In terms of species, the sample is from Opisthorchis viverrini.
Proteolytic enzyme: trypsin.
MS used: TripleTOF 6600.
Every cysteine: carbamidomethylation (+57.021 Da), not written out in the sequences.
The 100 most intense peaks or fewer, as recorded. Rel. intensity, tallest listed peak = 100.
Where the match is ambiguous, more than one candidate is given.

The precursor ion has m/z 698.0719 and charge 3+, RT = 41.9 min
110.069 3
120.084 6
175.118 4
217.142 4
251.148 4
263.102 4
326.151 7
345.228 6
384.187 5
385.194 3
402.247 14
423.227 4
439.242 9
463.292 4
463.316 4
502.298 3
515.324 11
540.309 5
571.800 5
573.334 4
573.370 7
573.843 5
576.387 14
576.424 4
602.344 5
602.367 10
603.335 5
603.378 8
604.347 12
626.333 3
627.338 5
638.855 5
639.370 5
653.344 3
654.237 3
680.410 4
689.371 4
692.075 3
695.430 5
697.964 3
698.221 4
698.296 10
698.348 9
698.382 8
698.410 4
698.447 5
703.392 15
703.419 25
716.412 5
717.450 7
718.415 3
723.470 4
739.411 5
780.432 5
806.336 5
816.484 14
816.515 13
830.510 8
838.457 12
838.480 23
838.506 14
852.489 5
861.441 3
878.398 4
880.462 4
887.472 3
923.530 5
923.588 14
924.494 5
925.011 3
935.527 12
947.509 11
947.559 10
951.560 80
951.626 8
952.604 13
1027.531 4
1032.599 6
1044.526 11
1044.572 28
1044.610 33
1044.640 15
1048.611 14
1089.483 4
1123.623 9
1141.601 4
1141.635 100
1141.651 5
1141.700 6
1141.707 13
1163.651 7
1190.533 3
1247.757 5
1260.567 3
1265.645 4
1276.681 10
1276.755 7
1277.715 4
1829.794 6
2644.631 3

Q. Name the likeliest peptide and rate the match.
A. VILHLFDIPPMLTSLGGLR
Estimated confidence: very high

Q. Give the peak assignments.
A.
- 110.069: immonium H
- 175.118: y1
- 251.148: int LH
- 263.102: int FD
- 326.151: int PPM
- 345.228: y3
- 402.247: y4
- 463.292: b4
- 515.324: y5
- 573.334: b10(2+)
- 576.387: b5
- 602.367: y6
- 638.855: b11(2+)
- 692.075: prec-18(3+)
- 703.419: y7
- 780.432: b14-18(2+)
- 816.484: y8
- 838.480: b7
- 951.560: b8
- 1044.572: y10
- 1048.611: b9
- 1123.623: y11-18
- 1141.635: y11
- 1276.681: b11

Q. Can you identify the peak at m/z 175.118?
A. For m/z 175.118, the assignment is y1: the last residue (R), charge 1+.

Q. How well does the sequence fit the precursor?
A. Calc. m/z 698.0711, error +1.2 ppm.

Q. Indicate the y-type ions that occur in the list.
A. y1, y3, y4, y5, y6, y7, y8, y10 and y11.